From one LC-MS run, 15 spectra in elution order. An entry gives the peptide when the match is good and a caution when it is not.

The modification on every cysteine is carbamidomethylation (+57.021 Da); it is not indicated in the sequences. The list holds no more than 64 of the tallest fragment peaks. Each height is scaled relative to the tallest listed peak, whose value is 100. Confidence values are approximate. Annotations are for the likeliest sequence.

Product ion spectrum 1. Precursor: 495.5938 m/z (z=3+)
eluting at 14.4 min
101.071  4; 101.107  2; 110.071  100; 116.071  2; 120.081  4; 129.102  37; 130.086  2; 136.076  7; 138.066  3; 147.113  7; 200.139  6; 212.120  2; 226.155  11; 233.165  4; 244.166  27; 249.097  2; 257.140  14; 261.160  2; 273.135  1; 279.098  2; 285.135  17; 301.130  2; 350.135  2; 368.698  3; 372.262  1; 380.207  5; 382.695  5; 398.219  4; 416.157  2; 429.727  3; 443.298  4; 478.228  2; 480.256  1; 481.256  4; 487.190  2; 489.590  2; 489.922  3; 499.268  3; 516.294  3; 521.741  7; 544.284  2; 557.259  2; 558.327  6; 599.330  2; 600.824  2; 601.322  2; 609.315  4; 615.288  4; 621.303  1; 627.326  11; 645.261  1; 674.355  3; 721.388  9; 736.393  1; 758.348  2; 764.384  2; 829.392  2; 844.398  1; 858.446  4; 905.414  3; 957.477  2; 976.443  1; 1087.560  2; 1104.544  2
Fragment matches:
* 147.113 = y1 +K
* 244.166 = y2 +P
* 372.262 = y3 +K
* 443.298 = y4 +A
* 558.327 = y5 +D
* 721.388 = y6 +Y
* 858.446 = y7 +H
* 429.727 = y7^2
* 1087.560 = y9 +TQ
* 544.284 = y9^2
* 600.824 = y10^2 +L
* 674.355 = y11^2 +F
* 285.135 = b2 +HF
* 398.219 = b3 +L
* 499.268 = b4 +T
* 627.326 = b5 +Q
* 764.384 = b6 +H
* 382.695 = b6^2
* 521.741 = b8^2 +YD
* 557.259 = b9^2 +A
* 621.303 = b10^2 +K
* 129.102 = y1-18
* 130.086 = y1-17
* 226.155 = y2-18
* 380.207 = b3-18
* 481.256 = b4-18
* 609.315 = b5-18
* 257.140 = a2
* 599.330 = a5
* 736.393 = a6
* 489.590 = precursor-18^3
* 489.922 = precursor-17^3
* 200.139 = int AK
* 233.165 = int FL-28
* 261.160 = int FL
* 273.135 = int HY-28
* 279.098 = int YD
* 301.130 = int HY
* 350.135 = int YDA
* 416.157 = int HYD
* 478.228 = int YDAK
* 480.256 = int LTQH
* 487.190 = int HYDA
* 101.071 = imm. Q
* 101.107 = imm. K
* 110.071 = imm. H
* 120.081 = imm. F
* 136.076 = imm. Y
* 601.322 = y10^2 iso1
Proposed peptide: HFLTQHYDAKPK, firm, 99%
Cleavages seen: 11 of 11 | Termini: one end was not made by the enzyme

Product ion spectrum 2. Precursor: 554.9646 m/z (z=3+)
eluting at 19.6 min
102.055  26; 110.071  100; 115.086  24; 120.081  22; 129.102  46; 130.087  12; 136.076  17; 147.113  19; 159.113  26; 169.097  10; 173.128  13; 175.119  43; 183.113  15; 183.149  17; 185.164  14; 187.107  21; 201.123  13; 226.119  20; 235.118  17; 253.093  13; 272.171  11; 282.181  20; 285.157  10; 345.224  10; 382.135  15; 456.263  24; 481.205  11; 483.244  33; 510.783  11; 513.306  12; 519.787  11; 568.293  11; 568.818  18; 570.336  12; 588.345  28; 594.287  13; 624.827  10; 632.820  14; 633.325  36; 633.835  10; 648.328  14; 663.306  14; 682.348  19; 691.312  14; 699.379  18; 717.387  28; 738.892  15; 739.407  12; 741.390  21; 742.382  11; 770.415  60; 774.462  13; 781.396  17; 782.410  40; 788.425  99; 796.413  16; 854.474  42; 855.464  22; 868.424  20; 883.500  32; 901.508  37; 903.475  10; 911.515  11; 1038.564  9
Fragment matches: -
Proposed peptide: no peptide assigned

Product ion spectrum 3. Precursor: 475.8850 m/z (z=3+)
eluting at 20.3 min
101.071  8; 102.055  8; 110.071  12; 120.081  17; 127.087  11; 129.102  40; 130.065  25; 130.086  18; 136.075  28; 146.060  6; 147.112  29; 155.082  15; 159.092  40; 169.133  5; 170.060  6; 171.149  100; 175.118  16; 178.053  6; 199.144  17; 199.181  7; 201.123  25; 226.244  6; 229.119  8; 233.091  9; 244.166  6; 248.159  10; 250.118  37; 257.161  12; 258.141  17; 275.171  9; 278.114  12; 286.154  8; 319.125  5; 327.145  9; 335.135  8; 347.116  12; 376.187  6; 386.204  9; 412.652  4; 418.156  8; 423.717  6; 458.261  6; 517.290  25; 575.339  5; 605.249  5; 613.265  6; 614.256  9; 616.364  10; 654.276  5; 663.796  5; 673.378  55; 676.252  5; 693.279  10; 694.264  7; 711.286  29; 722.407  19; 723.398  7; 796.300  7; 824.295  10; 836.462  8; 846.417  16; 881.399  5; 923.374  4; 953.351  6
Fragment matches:
* 147.112 = y1 +K
* 275.171 = y2 +Q
* 654.276 = y5 +PE[Cation:Al]E
* 711.286 = y6 +G
* 881.399 = y8 +AV
* 614.256 = y10^2 +WC
* 663.796 = y11^2 +V
* 199.144 = b2 +VV
* 129.102 = y1-18
* 130.086 = y1-17
* 257.161 = y2-18
* 258.141 = y2-17
* 386.204 = y3-18
* 319.125 = y5-17^2
* 693.279 = y6-18
* 694.264 = y6-17
* 605.249 = y10-18^2
* 171.149 = a2
* 418.156 = int WCA
* 101.071 = imm. Q
* 102.055 = imm. E
* 159.092 = imm. W
Proposed peptide: VVWCAVGPEEQK plus an aluminium ion in place of three protons (+23.958 Da), site not determined, good, 90%

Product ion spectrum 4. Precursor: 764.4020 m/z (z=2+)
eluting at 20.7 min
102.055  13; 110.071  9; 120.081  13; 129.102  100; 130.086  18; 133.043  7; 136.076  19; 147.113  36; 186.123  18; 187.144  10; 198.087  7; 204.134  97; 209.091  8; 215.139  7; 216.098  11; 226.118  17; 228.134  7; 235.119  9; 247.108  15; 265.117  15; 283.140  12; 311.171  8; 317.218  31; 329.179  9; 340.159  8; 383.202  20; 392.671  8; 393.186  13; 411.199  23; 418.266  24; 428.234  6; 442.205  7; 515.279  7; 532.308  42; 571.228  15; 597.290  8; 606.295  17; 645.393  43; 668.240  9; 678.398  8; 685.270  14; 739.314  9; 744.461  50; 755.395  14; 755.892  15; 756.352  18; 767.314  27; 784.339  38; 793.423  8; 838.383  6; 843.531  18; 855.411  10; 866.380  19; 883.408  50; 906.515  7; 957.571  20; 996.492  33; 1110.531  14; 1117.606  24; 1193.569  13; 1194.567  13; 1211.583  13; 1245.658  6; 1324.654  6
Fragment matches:
* 147.113 = y1 +K
* 204.134 = y2 +G
* 317.218 = y3 +L
* 418.266 = y4 +T
* 532.308 = y5 +N
* 645.393 = y6 +I
* 744.461 = y7 +V
* 843.531 = y8 +V
* 957.571 = y9 +N
* 1117.606 = y10 +C
* 1245.658 = y12 +GA
* 226.118 = b2 +KN[Ammonia-loss]
* 283.140 = b3 +G
* 340.159 = b4 +G
* 411.199 = b5 +A
* 571.228 = b6 +C
* 685.270 = b7 +N
* 784.339 = b8 +V
* 392.671 = b8^2
* 883.408 = b9 +V
* 442.205 = b9^2
* 996.492 = b10 +I
* 1110.531 = b11 +N
* 1211.583 = b12 +T
* 606.295 = b12^2
* 1324.654 = b13 +L
* 129.102 = y1-18
* 130.086 = y1-17
* 186.123 = y2-18
* 515.279 = y5-17
* 209.091 = b2-17
* 393.186 = b5-18
* 668.240 = b7-17
* 767.314 = b8-17
* 866.380 = b9-17
* 1193.569 = b12-18
* 1194.567 = b12-17
* 597.290 = b12-18^2
* 383.202 = a5
* 855.411 = a9
* 755.395 = precursor-18^2
* 755.892 = precursor-17^2
* 187.144 = int TL-28
* 198.087 = int NT-18
* 215.139 = int TL
* 216.098 = int NT
* 228.134 = int IN
* 311.171 = int INT-18
* 329.179 = int INT
* 133.043 = imm. C(cam)
Proposed peptide: KN[Ammonia-loss]GGACNVVINTLGK, fair, 75%; or none of these, speculative, 25%

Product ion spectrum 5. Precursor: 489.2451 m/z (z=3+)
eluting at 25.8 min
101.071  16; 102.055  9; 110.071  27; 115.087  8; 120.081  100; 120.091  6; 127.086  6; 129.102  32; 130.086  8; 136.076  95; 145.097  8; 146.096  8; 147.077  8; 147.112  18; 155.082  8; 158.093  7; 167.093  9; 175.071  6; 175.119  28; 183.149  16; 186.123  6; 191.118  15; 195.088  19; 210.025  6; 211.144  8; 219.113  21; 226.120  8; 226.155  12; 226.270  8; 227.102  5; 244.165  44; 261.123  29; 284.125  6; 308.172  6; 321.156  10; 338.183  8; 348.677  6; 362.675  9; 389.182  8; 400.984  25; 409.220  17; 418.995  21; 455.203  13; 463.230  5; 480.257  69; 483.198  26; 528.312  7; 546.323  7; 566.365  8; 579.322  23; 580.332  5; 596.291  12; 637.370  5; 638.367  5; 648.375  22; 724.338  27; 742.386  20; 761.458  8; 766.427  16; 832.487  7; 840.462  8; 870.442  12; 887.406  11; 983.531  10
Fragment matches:
* 175.119 = y1 +R
* 338.183 = y2 +Y
* 409.220 = y3 +A
* 480.257 = y4 +A
* 579.322 = y5 +V
* 742.386 = y6 +Y
* 870.442 = y7 +Q
* 983.531 = y8 +I
* 483.198 = b4
* 596.291 = b5 +I
* 724.338 = b6 +Q
* 362.675 = b6^2
* 887.406 = b7 +Y
* 158.093 = y1-17
* 321.156 = y2-17
* 463.230 = y4-17
* 261.123 = a2
* 455.203 = a4
* 167.093 = int GH-28
* 195.088 = int GH
* 308.172 = int GHI
* 101.071 = imm. Q
* 110.071 = imm. H
* 120.081 = imm. F
* 136.076 = imm. Y
Proposed peptide: [Delta:H(2)C(2)]-DFGHIQYVAAYR, fair, 80%; or none of these, speculative, 20%

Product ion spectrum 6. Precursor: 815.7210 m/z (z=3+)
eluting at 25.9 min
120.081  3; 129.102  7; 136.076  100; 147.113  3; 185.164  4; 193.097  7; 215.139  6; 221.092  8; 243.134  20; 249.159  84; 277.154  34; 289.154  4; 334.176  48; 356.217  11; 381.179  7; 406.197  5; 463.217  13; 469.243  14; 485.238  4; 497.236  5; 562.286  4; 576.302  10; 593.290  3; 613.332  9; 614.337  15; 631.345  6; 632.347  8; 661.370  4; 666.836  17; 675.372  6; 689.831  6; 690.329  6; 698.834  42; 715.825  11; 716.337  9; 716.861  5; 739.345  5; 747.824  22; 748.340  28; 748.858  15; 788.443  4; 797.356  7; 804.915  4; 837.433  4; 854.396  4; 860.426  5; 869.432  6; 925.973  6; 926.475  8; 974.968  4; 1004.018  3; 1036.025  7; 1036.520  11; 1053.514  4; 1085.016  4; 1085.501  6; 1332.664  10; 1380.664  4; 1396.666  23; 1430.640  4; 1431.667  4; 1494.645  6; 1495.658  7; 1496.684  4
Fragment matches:
* 147.113 = y1 +K
* 381.179 = y3 +SM[Oxidation]
* 1494.645 = y12
* 747.824 = y12^2
* 797.356 = y13^2 +V
* 974.968 = y16^2 +LEI
* 1085.016 = y18^2 +GY
* 277.154 = b2 +YL
* 334.176 = b3 +G
* 497.236 = b4 +Y
* 129.102 = y1-18
* 593.290 = y10-98^2
* 1396.666 = y12-98
* 1430.640 = y12-64
* 698.834 = y12-98^2
* 715.825 = y12-64^2
* 804.915 = y14-98^2
* 869.432 = y15-98^2
* 925.973 = y16-98^2
* 1036.025 = y18-98^2
* 249.159 = a2
* 469.243 = a4
* 193.097 = int GY-28
* 215.139 = int LE-28
* 221.092 = int GY
* 243.134 = int LE
* 356.217 = int LEI
* 406.197 = int YLE
* 463.217 = int GYLE
* 136.076 = imm. Y
* 926.475 = y16-98^2 iso1
* 1036.520 = y18-98^2 iso1
* 1495.658 = y12 iso1
Proposed peptide: YLGYLEIVPNS[Phospho]AEERLHSM[Oxidation]K, fair, 80%; or YLGYLEIVPNSAEERLHS[Phospho]M[Oxidation]K, speculative, 10%

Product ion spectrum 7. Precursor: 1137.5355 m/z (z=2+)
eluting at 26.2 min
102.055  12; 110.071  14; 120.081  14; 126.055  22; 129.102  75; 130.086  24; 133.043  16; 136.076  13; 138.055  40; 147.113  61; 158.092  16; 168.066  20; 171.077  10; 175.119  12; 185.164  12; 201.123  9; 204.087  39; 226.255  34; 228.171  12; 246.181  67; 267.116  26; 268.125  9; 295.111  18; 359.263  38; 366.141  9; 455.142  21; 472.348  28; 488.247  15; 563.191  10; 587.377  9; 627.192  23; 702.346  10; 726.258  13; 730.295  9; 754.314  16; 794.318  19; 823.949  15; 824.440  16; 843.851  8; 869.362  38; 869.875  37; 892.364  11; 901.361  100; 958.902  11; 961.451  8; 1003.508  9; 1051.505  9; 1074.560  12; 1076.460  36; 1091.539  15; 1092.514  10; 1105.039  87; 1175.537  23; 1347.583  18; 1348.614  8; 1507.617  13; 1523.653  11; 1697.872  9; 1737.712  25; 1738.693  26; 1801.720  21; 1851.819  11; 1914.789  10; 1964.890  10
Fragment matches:
* 147.113 = y1 +K
* 246.181 = y2 +V
* 359.263 = y3 +I
* 472.348 = y4 +I
* 587.377 = y5 +D
* 823.949 = y14^2
* 295.111 = b2 +M[Oxidation]F
* 455.142 = b3 +C
* 627.192 = b5 +GD
* 726.258 = b6 +V
* 794.318 = b13^2
* 843.851 = b14^2 +V
* 1801.720 = b15 +D
* 901.361 = b15^2
* 1914.789 = b16 +I
* 129.102 = y1-18
* 130.086 = y1-17
* 228.171 = y2-18
* 1074.560 = y9-17
* 563.191 = b5-64
* 1737.712 = b15-64
* 892.364 = b15-18^2
* 267.116 = a2
* 1105.039 = precursor-64^2
* 102.055 = imm. E
* 120.081 = imm. F
* 133.043 = imm. C(cam)
Proposed peptide: M[Oxidation]FCGDVGENRFEEVDIIVK selected as M+1, firm, 99%
Cleavages seen: 10 of 18

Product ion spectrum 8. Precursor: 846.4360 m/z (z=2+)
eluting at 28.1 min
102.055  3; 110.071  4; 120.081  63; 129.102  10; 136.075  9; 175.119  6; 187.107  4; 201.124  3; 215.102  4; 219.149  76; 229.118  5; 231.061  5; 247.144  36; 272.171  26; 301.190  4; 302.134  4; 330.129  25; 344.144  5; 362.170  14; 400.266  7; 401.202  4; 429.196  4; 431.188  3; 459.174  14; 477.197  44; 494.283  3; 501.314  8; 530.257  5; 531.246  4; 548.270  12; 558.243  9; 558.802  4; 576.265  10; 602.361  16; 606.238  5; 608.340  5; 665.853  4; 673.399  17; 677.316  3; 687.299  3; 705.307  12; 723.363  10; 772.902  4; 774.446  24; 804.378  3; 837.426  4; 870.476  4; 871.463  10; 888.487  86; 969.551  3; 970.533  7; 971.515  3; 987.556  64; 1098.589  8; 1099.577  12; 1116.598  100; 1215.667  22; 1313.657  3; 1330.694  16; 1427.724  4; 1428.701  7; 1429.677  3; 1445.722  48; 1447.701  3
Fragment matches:
* 175.119 = y1 +R
* 272.171 = y2 +P
* 400.266 = y3 +K
* 501.314 = y4 +T
* 602.361 = y5 +T
* 673.399 = y6 +A
* 774.446 = y7 +T
* 888.487 = y8 +N
* 987.556 = y9 +V
* 494.283 = y9^2
* 1116.598 = y10 +E
* 558.802 = y10^2
* 1215.667 = y11 +V
* 608.340 = y11^2
* 1330.694 = y12 +D
* 665.853 = y12^2
* 1445.722 = y13 +D
* 723.363 = y13^2
* 772.902 = y14^2 +V
* 247.144 = b2 +FV
* 362.170 = b3 +D
* 477.197 = b4 +D
* 576.265 = b5 +V
* 705.307 = b6 +E
* 804.378 = b7 +V
* 870.476 = y8-18
* 871.463 = y8-17
* 969.551 = y9-18
* 970.533 = y9-17
* 1098.589 = y10-18
* 1099.577 = y10-17
* 1313.657 = y12-17
* 1428.701 = y13-17
* 687.299 = b6-18
* 219.149 = a2
* 548.270 = a5
* 677.316 = a6
* 837.426 = precursor-18^2
* 187.107 = int VD-28
* 201.124 = int VE-28
* 215.102 = int VD
* 229.118 = int VE
* 231.061 = int DD
* 330.129 = int VDD
* 344.144 = int DVE
* 429.196 = int VDDV
* 459.174 = int DDVE
* 102.055 = imm. E
* 120.081 = imm. F
Proposed peptide: FVDDVEVNTATTKPR, firm, 99%
Cleavages seen: 14 of 14 | Termini: one end was not made by the enzyme

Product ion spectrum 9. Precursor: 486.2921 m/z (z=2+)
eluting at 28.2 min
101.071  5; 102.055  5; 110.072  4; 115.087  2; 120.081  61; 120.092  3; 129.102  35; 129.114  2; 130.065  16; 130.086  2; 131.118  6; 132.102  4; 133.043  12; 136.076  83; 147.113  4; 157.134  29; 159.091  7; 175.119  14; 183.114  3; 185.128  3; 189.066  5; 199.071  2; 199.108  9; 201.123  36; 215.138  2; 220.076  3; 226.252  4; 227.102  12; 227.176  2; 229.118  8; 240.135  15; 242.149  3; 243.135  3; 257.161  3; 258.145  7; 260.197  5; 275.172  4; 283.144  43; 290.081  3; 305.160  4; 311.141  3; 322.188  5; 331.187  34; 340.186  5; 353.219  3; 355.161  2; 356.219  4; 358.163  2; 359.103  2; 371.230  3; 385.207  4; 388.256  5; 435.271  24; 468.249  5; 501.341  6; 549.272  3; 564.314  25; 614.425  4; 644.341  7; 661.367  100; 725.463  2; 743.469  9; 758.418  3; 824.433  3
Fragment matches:
* 147.113 = y1 +K
* 275.172 = y2 +Q
* 388.256 = y3 +L
* 501.341 = y4 +L
* 614.425 = y5 +I
* 743.469 = y6 +E
* 229.118 = b2 +DL
* 358.163 = b3 +E
* 129.102 = y1-18
* 130.086 = y1-17
* 257.161 = y2-18
* 258.145 = y2-17
* 371.230 = y3-17
* 725.463 = y6-18
* 201.123 = a2
* 101.071 = imm. Q
* 102.055 = imm. E
Proposed peptide: DLEILLQK, good, 90%
Cleavages seen: 6 of 7 | Organism: Bos taurus | Termini: one end was not made by the enzyme

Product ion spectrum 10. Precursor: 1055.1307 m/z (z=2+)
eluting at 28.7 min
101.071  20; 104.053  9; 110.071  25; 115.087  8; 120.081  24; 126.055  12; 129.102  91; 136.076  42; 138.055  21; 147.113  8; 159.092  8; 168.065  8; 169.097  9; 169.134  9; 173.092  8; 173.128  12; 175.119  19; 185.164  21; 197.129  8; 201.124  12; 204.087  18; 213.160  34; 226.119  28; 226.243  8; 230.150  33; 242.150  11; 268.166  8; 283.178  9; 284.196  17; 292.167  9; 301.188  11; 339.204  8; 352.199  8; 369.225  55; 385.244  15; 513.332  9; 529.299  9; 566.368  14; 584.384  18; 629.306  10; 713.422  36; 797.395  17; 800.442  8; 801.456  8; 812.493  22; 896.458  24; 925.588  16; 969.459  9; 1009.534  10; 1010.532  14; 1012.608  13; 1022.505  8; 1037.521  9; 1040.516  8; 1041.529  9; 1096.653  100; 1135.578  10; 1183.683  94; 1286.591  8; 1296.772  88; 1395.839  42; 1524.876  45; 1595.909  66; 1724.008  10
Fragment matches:
* 175.119 = y1 +R
* 369.225 = y3 +PP
* 801.456 = y7
* 1096.653 = y10 +PVV
* 1183.683 = y11 +S
* 1296.772 = y12 +L
* 1395.839 = y13 +V
* 1524.876 = y14 +E
* 1595.909 = y15 +A
* 1724.008 = y16 +K
* 213.160 = b2 +VI
* 284.196 = b3 +A
* 385.244 = b4 +T
* 513.332 = b5 +K
* 584.384 = b6 +A
* 713.422 = b7 +E
* 812.493 = b8 +V
* 1012.608 = b10 +LS
* 352.199 = y3-17
* 566.368 = b6-18
* 185.164 = a2
* 169.134 = int PV-28
* 173.092 = int AT
* 173.128 = int LS-28
* 197.129 = int PV
* 201.124 = int LS
* 230.150 = int TK
* 283.178 = int ATK-18
* 301.188 = int ATK
* 120.081 = imm. F
Proposed peptide: VIATKAEVLSPVVSVFVPPR selected as M+1, firm, 99%
Cleavages seen: 12 of 19

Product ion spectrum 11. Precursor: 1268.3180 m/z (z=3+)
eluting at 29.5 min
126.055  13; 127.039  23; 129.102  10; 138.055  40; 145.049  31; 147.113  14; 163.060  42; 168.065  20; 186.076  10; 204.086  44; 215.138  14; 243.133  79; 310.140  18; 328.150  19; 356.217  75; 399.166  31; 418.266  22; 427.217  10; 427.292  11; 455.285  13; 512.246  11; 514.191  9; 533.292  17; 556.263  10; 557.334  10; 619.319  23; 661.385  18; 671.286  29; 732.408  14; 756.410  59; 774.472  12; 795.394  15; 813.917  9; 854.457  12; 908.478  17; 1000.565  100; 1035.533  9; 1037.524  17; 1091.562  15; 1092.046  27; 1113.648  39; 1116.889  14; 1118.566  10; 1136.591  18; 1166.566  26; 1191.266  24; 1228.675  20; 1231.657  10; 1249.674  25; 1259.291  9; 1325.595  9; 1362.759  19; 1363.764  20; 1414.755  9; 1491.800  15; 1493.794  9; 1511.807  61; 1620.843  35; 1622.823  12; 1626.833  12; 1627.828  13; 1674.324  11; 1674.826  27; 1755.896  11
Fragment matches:
* 147.113 = y1 +K
* 418.266 = y4 +TGL
* 533.292 = y5 +D
* 661.385 = y6 +K
* 774.472 = y7 +L
* 1000.565 = y9 +PE
* 1113.648 = y10 +L
* 1228.675 = y11 +D
* 1414.755 = y12 +W
* 1511.807 = y13 +P
* 756.410 = y13^2
* 1626.833 = y14 +D
* 813.917 = y14^2
* 1674.324 = y30^2
* 243.133 = b2 +IE
* 356.217 = b3 +L
* 455.285 = b4 +V
* 1136.591 = b11
* 1249.674 = b12 +L
* 1362.759 = b13 +I
* 1491.800 = b14 +E
* 1620.843 = b15 +E
* 129.102 = y1-18
* 1493.794 = y13-18
* 1231.657 = b12-18
* 215.138 = a2
* 427.292 = a4
* 310.140 = int EPT-18
* 328.150 = int EPT
* 399.166 = int DPW
* 427.217 = int PTEV
* 512.246 = int PWDL
* 514.191 = int DPWD
* 556.263 = int PTEVE
* 671.286 = int PTEVED
* 1363.764 = b13 iso1
* 1627.828 = y14 iso1
* 1674.826 = y30^2 iso1
Proposed peptide: IELVPSHSTATLIEEPTEVEDPWDLPELKDTGLK selected as M+1, firm, 99%
Cleavages seen: 19 of 33

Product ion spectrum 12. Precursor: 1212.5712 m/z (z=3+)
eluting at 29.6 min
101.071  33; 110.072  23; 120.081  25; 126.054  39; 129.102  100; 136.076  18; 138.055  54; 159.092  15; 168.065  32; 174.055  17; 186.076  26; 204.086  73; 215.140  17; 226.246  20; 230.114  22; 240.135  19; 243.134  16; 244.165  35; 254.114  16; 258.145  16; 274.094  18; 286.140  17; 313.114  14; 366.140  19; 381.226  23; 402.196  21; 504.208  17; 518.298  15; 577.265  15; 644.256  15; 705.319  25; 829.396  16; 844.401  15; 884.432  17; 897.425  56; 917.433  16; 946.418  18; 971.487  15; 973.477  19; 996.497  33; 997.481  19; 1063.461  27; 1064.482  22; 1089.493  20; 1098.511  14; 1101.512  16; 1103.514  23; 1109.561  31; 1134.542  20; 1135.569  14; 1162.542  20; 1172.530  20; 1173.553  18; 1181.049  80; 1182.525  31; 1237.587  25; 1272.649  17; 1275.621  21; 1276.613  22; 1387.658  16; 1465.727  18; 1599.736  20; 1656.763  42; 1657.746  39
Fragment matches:
* 244.165 = y2 +PK
* 381.226 = y3 +H
* 897.425 = y7
* 996.497 = y8 +V
* 1109.561 = y9 +L
* 1272.649 = y10 +Y
* 1387.658 = y11 +D
* 1599.736 = y13 +PD
* 1656.763 = y14 +G
* 1181.049 = y21^2
* 1237.587 = y22^2 +L
* 286.140 = b3 +DGL
* 504.208 = b4 +W[Dioxidation]
* 1063.461 = b10
* 1162.542 = b11 +V
* 1275.621 = b12 +L
* 129.102 = y1-18
* 1172.530 = y21-17^2
* 644.256 = b6-18
* 258.145 = a3
* 1134.542 = a11
* 402.196 = int SSQV
* 577.265 = int PSSSAF
* 101.071 = imm. Q
* 110.072 = imm. H
* 120.081 = imm. F
* 136.076 = imm. Y
* 159.092 = imm. W
* 1276.613 = b12 iso1
Proposed peptide: DGLW[Dioxidation]SASSQVVLPSSSAFQGPDDYLVCEVQHPK, tentative, 40%; or none of these, tentative, 60%

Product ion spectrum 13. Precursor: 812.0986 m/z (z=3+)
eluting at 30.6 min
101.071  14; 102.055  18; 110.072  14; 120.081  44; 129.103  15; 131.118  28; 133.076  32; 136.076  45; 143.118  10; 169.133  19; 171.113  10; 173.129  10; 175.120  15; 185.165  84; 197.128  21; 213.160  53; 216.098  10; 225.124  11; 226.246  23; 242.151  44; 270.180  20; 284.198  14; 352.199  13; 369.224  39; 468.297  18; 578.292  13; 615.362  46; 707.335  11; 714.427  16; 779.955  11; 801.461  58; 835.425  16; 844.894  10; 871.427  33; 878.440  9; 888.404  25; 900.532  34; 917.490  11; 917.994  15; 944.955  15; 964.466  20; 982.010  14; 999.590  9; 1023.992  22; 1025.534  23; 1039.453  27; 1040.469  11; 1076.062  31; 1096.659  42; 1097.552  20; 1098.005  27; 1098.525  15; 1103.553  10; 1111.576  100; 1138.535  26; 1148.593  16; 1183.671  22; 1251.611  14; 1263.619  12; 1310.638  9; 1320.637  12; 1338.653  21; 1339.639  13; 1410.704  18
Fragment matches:
* 175.120 = y1 +R
* 369.224 = y3 +PP
* 468.297 = y4 +V
* 615.362 = y5 +F
* 714.427 = y6 +V
* 801.461 = y7 +S
* 900.532 = y8 +V
* 999.590 = y9 +V
* 1096.659 = y10 +P
* 1183.671 = y11 +S
* 917.490 = y17^2
* 982.010 = y18^2 +E
* 1025.534 = y19^2 +S
* 1076.062 = y20^2 +T
* 1111.576 = y21^2 +A
* 213.160 = b2 +VI
* 284.198 = b3 +A
* 1039.453 = b10
* 1138.535 = b11 +V
* 1251.611 = b12 +L
* 1338.653 = b13 +S
* 352.199 = y3-17
* 1320.637 = b13-18
* 185.165 = a2
* 169.133 = int PV-28
* 197.128 = int PV
* 102.055 = imm. E
* 120.081 = imm. F
* 917.994 = y17^2 iso1
Proposed peptide: VIATSESEAEVLSPVVSVFVPPR with a sodium ion in place of a proton (+21.982 Da) (unlocalised), good, 90%

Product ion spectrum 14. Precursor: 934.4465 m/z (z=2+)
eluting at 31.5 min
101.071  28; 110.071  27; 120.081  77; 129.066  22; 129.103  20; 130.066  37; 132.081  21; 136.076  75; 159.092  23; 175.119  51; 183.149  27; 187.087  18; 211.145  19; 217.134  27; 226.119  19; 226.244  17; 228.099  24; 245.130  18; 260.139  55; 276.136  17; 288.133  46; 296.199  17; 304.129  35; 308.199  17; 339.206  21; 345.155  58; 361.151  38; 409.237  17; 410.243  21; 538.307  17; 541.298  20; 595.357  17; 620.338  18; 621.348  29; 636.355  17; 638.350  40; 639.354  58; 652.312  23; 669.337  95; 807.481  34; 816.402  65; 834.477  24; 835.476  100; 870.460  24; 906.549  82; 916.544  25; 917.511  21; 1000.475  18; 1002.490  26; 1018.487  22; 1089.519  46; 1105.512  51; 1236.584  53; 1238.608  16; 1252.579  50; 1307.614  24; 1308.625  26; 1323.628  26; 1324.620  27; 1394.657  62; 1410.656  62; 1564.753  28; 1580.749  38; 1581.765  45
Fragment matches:
* 175.119 = y1 +R
* 669.337 = y5
* 816.402 = y6 +F
* 1002.490 = y7 +W
* 1089.519 = y8 +S
* 1236.584 = y9 +F
* 1307.614 = y10 +A
* 1394.657 = y11 +S
* 1564.753 = y13 +GL
* 304.129 = b2 +TW[Oxidation]
* 361.151 = b3 +G
* 652.312 = y5-17
* 276.136 = a2
* 120.081 = imm. F
* 136.076 = imm. Y
* 159.092 = imm. W
* 1308.625 = y10 iso1
Proposed peptide: TW[Oxidation]GLSAFSWFPYYAR, tentative, 45%; or TWGLSAFSW[Oxidation]FPYYAR, speculative, 20%; or none of these, speculative, 35%

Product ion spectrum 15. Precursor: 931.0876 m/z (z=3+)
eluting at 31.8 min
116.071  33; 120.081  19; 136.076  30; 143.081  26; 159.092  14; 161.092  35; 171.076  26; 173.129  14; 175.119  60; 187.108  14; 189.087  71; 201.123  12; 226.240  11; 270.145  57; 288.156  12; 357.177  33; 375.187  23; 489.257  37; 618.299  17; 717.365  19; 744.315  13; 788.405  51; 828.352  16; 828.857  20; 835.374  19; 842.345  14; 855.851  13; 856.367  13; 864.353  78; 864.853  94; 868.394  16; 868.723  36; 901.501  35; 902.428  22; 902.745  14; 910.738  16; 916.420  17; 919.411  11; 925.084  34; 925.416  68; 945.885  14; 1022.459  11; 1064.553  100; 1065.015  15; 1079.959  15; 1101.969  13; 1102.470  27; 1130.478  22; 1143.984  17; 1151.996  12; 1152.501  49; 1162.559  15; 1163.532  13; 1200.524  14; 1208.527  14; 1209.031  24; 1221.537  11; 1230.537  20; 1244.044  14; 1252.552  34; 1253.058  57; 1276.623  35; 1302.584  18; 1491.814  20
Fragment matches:
* 175.119 = y1 +R
* 489.257 = y3 +WQ
* 618.299 = y4 +E
* 717.365 = y5 +V
* 788.405 = y6 +A
* 901.501 = y7 +I
* 1064.553 = y8 +Y
* 856.367 = y13^2
* 1101.969 = y17^2
* 1152.501 = y18^2 +T
* 1209.031 = y19^2 +L
* 1252.552 = y20^2 +S
* 835.374 = y20^3
* 868.394 = y21^3 +V
* 189.087 = b2 +ST
* 288.156 = b3 +V
* 375.187 = b4 +S
* 1200.524 = y9-17
* 1143.984 = y18-17^2
* 1244.044 = y20-17^2
* 171.076 = b2-18
* 270.145 = b3-18
* 357.177 = b4-18
* 161.092 = a2
* 925.084 = precursor-18^3
* 925.416 = precursor-17^3
* 173.129 = int TV-28
* 187.108 = int VS
* 201.123 = int TV
* 120.081 = imm. F
* 136.076 = imm. Y
* 159.092 = imm. W
* 868.723 = y21^3 iso1
* 1102.470 = y17^2 iso1
* 1253.058 = y20^2 iso1
Proposed peptide: STVSLTCMVTSFYPDYIAVEWQR, carrying a potassium ion in place of a proton (+37.956 Da) at an undetermined site, good, 90%

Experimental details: Digestion protease: trypsin. Analysis was carried out on Orbitrap Exploris 480.